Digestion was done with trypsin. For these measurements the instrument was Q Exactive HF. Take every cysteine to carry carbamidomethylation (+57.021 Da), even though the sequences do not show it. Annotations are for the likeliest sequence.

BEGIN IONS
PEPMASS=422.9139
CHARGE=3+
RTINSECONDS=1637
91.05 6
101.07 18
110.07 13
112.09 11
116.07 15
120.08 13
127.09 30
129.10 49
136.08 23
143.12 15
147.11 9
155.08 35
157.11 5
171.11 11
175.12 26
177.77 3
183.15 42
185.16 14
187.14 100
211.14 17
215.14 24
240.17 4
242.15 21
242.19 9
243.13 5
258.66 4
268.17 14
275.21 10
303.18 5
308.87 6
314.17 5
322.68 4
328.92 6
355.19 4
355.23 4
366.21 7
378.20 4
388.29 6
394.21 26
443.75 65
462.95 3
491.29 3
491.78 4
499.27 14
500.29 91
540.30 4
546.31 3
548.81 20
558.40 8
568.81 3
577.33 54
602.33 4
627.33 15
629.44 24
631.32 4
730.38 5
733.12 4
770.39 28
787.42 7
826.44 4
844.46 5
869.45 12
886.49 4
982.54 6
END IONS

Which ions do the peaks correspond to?
ion	m/z
y8++	500.29
y7++	443.75
y10++	577.33
PL-CO internal	183.15
GP internal	155.08
GP-CO internal	127.09
y6-NH3	770.39
y1	175.12
y6++	394.21
VE[+14.0157]-CO internal	215.14
y9++	548.81
imm Q	101.07
PL internal	211.14
a2	143.12
y5-NH3	627.33
b3	268.17
y4-NH3	499.27
y7-NH3	869.45
b2	171.11
imm R-NH3	112.09
y6	787.42
y9+++	366.21
y8-NH3	982.54
y1-H2O	157.11
VE[+14.0157] internal	243.13
y5-NH3++	314.17
y2	303.18
y7	886.49
y4++	258.66
a3	240.17
y8-NH3++	491.78
y5++	322.68
y8-H2O++	491.29
y10-NH3++	568.81

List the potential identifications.
LGPLVE[+14.0157]QGRQR, probability 0.90